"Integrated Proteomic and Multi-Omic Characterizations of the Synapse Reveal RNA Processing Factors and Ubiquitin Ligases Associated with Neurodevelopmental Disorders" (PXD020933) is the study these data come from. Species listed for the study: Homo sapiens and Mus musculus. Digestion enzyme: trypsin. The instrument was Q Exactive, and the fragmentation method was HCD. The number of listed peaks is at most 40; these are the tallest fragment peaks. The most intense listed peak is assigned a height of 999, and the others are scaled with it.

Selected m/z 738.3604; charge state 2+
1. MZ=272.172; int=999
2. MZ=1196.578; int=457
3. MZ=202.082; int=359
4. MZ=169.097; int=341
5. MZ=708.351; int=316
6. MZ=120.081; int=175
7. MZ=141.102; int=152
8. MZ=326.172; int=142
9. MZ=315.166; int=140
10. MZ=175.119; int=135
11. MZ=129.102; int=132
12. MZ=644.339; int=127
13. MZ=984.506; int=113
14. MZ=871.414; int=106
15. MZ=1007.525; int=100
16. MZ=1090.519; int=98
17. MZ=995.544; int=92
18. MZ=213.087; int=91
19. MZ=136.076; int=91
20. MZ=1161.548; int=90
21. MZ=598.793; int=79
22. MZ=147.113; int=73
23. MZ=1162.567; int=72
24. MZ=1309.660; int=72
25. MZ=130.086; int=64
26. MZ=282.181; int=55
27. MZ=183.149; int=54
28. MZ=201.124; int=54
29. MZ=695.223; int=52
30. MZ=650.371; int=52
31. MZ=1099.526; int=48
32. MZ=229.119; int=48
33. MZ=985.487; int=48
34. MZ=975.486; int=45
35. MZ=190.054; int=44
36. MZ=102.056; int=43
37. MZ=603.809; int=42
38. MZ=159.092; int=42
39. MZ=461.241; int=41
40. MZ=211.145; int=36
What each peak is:
  159.092 imm. W
  175.119 y1
  202.082 b2
  272.172 y2
  315.166 b3
  326.172 LDP internal
  644.339 y6
  975.486 y8
  1090.519 y9
  1161.548 y10
Candidates: {"SNLADW[Dioxidation]LGSLDPR": "90%"}
Elemental formula: C63H98N18O23
Monoisotopic mass: 1474.7052 Da
Precursor mass error: +0.7 ppm
Matched intensity: 41%
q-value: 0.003
Precursor neutral mass: 1474.706 Da
Order not fixed by the main ion series: S1-N2, W6-L7, G8-D11